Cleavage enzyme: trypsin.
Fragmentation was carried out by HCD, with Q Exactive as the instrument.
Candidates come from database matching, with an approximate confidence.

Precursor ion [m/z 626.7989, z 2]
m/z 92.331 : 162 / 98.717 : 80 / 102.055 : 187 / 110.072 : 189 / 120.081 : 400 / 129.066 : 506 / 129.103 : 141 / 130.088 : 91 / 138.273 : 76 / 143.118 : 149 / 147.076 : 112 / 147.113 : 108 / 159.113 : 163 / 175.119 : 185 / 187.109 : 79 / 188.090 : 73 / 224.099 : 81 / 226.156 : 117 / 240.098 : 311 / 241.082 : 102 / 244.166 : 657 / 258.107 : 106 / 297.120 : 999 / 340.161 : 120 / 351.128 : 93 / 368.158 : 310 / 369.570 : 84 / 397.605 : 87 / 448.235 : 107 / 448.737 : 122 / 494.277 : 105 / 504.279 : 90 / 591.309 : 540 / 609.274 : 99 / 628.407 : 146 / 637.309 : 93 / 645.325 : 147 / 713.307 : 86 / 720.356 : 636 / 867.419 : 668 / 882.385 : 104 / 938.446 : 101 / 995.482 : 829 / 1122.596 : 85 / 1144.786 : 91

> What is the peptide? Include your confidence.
{"EQGAFESTVER": 0.99}

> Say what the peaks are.
- a1, 102.055
- imm. F, 120.081
- int(GA), 129.066
- y1, 175.119
- b2-H2O, 240.098
- b2-NH3, 241.082
- b2, 258.107
- b3-H2O, 297.120
- b4-H2O, 368.158
- y4, 504.279
- y5, 591.309
- y6, 720.356
- y7, 867.419
- y8, 938.446
- y9, 995.482

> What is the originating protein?
Nesprin-2 (Syne2, Q6ZWQ0), residues 4208 to 4218.